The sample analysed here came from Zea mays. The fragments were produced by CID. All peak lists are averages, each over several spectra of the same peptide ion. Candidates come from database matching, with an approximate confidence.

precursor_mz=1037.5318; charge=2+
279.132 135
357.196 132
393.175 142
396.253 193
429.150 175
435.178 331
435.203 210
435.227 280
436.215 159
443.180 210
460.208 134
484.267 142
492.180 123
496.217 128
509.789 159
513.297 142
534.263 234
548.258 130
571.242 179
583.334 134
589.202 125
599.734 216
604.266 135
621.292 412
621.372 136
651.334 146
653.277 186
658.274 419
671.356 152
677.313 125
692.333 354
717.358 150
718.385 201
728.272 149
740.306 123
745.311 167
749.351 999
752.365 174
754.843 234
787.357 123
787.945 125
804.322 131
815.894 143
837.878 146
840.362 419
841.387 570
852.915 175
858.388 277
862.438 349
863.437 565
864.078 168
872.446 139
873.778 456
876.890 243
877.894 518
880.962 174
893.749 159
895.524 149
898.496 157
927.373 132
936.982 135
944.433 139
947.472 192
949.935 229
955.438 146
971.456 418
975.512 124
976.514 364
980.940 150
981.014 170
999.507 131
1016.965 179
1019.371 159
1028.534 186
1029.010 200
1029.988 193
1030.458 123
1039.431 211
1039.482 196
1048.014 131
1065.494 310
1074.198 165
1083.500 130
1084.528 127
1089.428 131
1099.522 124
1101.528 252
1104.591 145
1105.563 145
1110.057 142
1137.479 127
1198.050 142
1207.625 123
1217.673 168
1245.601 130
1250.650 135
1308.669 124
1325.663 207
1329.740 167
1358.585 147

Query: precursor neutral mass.
Take the m/z, subtract 1.00728, multiply what remains by 2, and you get 2073.049 Da.

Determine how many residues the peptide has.
Number of residues: 19.

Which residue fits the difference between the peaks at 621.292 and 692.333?
Subtraction gives 71.041, which matches the residue mass of alanine (A) (71.037).

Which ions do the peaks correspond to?
435.227 [y4+] | 443.180 [b4+] | 571.242 [b5+] | 604.266 [y5-NH3+] | 621.292 [y5+] | 658.274 [b6+] | 692.333 [y6+] | 728.272 [b7-NH3+] | 745.311 [b7+] | 749.351 [y7+] | 840.362 [b8-H2O+] | 858.388 [b8+] | 862.438 [y8+] | 971.456 [b9+] | 975.512 [y9+] | 1028.534 [prec-H2O++] | 1029.010 [prec-NH3++] | 1099.522 [b10+] | 1308.669 [b12-NH3+] | 1325.663 [b12+] | 1329.740 [y12+]

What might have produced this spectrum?
NAEQQSSLLQIIGAWNSSK (very high)

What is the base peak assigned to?
Identity of m/z 749.351: y7+ - the last 7 residues (GAWNSSK), charge 1+.

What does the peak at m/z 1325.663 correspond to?
m/z: 1325.663 | Ion: b12+ | Description: the first 12 residues (NAEQQSSLLQII), charge 1+

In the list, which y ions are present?
y4, y5, y6, y7, y8, y9 and y12.

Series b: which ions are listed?
b4, b5, b6, b7, b8, b9, b10 and b12.